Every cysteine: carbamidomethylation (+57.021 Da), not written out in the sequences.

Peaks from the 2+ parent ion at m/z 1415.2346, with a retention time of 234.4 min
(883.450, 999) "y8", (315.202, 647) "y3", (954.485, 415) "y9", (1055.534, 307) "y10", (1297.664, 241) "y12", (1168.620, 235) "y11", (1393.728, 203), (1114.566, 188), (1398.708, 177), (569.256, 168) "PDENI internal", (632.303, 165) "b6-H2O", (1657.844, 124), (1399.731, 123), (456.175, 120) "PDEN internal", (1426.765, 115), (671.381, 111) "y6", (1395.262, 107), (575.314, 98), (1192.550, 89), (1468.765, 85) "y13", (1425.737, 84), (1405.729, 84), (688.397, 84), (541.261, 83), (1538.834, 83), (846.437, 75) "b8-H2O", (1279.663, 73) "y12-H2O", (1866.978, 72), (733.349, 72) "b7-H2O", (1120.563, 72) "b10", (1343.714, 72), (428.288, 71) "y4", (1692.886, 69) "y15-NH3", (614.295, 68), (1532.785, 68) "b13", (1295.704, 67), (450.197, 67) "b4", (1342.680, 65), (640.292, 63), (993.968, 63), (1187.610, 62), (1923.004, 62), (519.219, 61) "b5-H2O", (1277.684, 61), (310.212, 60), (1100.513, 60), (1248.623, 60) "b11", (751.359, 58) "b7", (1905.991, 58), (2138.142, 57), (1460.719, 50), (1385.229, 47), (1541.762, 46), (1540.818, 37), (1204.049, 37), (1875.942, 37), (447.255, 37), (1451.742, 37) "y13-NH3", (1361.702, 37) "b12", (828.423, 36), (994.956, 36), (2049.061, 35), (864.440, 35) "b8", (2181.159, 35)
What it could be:
#1 TYNASITLQQQLK(carb)ELTAPDENIPAK, 0.99
Calculated mass: 2828.4556 Da; Species: Homo sapiens

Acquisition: Sample: Homo sapiens. Recorded for this sample: strain: LoVo. Protein digestion was performed with trypsin. The spectra were recorded with HCD fragmentation.